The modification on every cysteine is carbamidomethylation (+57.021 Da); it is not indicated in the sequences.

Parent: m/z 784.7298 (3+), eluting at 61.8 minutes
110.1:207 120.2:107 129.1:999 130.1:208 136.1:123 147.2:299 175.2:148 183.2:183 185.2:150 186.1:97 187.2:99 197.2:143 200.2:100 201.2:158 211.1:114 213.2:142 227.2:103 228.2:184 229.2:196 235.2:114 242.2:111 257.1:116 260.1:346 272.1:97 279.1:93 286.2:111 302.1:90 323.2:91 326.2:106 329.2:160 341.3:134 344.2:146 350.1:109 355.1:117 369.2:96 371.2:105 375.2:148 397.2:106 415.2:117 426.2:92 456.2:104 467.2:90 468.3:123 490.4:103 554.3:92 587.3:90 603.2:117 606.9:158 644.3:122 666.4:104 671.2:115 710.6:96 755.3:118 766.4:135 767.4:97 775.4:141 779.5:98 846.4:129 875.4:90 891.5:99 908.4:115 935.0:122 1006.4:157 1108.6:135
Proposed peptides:
  KVLE(me)SAIANAEHNDGADIDDLK | 85%
  something else | 15%
Modified residues: methylation on E4
Theoretical neutral mass: 2351.1605 Da
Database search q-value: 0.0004
Measured neutral mass: 2351.168 Da
Order not fixed by the main ion series: K1-V2, A6-E11, H12-D14, G15-D17
Ions assigned: y(1)-H2O at 129.1, y(2) at 260.1, y(1) at 147.2, H immonium at 110.1, b(2) at 228.2, y(11)²⁺ at 606.9, y(19)²⁺ at 1006.4, y(3) at 375.2, b(3) at 341.3, y(8) at 846.4, y(18)²⁺ at 935.0, y(5) at 603.2, b(2)-NH3 at 211.1, y(2)-H2O at 242.2, b(5)²⁺ at 286.2, y(4) at 490.4, a(2) at 200.2, y(17)²⁺ at 891.5, b(5)-NH3 at 554.3, y(5)²⁺ at 302.1, b(17)²⁺ at 875.4

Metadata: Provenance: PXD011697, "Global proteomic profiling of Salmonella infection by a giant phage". The sample derives from Salmonella phage SPN3US. Conditions of this sample: material: cells; medium: M9CA medium with glucose. Digestion: trypsin. Mass spectrometer: Orbitrap Fusion Lumos. Fragment m/z values are accurate only to about 0.5.